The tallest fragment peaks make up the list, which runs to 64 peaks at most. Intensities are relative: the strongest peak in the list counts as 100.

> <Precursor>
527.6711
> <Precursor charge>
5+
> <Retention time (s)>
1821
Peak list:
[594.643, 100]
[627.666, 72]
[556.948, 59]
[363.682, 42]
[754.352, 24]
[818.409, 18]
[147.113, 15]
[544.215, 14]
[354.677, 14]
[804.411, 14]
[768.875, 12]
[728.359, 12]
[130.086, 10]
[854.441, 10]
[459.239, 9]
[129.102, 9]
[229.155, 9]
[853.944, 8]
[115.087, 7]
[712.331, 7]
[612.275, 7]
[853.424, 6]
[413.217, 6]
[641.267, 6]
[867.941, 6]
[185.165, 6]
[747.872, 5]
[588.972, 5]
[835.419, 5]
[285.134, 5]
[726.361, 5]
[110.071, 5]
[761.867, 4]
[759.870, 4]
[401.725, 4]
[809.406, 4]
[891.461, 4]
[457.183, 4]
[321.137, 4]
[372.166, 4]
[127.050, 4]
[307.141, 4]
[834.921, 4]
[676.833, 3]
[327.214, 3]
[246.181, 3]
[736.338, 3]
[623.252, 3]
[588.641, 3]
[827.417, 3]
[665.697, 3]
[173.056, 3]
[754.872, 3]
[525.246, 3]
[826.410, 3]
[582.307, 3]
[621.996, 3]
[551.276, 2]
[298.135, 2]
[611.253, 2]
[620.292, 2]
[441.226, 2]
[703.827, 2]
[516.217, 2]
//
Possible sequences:
- GDFHSPIVLGRPPNTEDRESPSVK (confidence 99%)
Modified residues: none
Error: -0.3 ppm
Neutral mass: 2633.319 Da
Residues the ladder does not order: G1-D2, F3-H4, G10-R11, P12-E16, R18-S22
What each peak is:
mz,ion
147.113,y1
246.181,y2
401.725,y7++
459.239,y8++
728.359,y13++
834.921,y15++
556.948,y15+++
891.461,y16++
594.643,y16+++
627.666,y17+++
173.056,b2
457.183,b4
544.215,b5
641.267,b6
321.137,b6++
754.352,b7
853.424,b8
129.102,y1-H2O
130.086,y1-NH3
229.155,y2-NH3
826.410,y15-NH3++
623.252,b6-H2O
736.338,b7-H2O
516.217,a5
726.361,a7
285.134,int(FH)
327.214,int(LGR)
372.166,int(FHS)
110.071,imm(H)
835.419,y15++ iso1

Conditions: The sample: run type: standard. Peptides were fragmented with HCD. Source: synthetic peptides.